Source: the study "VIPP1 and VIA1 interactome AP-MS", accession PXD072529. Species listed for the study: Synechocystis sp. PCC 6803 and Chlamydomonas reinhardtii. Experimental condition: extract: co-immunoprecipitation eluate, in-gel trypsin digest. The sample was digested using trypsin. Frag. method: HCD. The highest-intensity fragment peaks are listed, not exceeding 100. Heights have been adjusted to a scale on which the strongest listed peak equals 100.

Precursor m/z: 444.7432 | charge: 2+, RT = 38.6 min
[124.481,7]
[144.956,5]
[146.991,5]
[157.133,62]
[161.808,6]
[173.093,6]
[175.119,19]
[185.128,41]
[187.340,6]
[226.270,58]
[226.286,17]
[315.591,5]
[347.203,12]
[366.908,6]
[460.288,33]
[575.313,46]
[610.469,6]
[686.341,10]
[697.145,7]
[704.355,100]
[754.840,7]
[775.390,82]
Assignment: LAEDLTAR [99%]
Chemical formula: C37H65N11O14; Mass error: +0.7 ppm; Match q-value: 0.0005; Organism: Chlamydomonas reinhardtii; Neutral mass: 887.472 Da
Peak assignments: 157.13 [a2]; 173.09 [TA internal]; 175.12 [y1]; 185.13 [b2]; 347.20 [y3]; 460.29 [y4]; 575.31 [y5]; 686.34 [y6-H2O]; 704.36 [y6]; 775.39 [y7]